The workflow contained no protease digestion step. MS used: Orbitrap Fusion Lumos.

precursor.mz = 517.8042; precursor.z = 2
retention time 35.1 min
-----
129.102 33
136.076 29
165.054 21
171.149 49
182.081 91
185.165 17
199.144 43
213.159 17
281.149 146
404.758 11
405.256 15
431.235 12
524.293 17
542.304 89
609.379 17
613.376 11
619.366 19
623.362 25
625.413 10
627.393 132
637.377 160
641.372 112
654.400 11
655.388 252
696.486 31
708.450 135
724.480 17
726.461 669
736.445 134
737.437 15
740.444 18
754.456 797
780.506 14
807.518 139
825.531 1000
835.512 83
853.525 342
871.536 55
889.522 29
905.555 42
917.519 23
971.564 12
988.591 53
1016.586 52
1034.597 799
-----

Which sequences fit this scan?
EARGKIVVY
Conf.: very strong, 98%

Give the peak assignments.
136.076	immonium Y
182.081	y1
281.149	y2
524.293	b5-H2O
542.304	b5
627.393	a6
637.377	b6-H2O
655.388	b6
726.461	a7
736.445	b7-H2O
754.456	b7
825.531	a8
835.512	b8-H2O
853.525	b8
905.555	y8
1034.597	precursor

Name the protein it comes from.
Carboxypeptidase Q (CPQ, Q9Y646, Homo sapiens), residues 165 to 173.